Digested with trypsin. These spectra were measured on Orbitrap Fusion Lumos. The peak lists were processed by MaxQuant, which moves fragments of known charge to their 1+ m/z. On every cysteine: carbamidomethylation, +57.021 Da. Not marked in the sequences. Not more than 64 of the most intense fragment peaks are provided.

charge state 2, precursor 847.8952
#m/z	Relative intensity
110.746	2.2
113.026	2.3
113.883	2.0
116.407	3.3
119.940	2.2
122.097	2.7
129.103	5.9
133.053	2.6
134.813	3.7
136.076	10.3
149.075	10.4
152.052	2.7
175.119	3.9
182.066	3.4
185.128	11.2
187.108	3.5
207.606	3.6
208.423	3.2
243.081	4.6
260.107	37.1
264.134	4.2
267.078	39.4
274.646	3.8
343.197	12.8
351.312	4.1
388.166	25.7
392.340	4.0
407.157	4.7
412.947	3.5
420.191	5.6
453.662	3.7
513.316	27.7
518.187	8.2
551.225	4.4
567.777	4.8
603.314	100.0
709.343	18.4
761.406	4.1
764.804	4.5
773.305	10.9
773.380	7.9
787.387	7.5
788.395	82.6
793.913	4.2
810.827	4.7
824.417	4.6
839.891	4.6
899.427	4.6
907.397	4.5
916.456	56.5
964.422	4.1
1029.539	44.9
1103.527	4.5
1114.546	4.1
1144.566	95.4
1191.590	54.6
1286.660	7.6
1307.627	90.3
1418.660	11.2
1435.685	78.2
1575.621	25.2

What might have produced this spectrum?
MQQYDLQGQPYGTR(+10.01)
Match confidence: confident

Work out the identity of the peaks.
185.128: y1
343.197: y3
603.314: y5
788.395: y7
916.456: y8
1029.539: y9
1144.566: y10
1307.627: y11
1435.685: y12
260.107: b2
388.166: b3
551.225: b4
907.397: b7
964.422: b8
899.427: y8-NH3
1418.660: y12-NH3
709.343: y12-H2O^2
243.081: b2-NH3
407.157: internal QYD
420.191: internal QQY
136.076: Y immonium

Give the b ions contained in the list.
b2, b3, b4, b7 and b8.

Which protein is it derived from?
BOS complex subunit NCLN (NCLN, Q969V3), residues 51 to 64.

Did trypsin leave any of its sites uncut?
Missed cleavages: none.

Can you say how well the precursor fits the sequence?
Compared with the calculated m/z (847.8952), the error amounts to 0.0 ppm.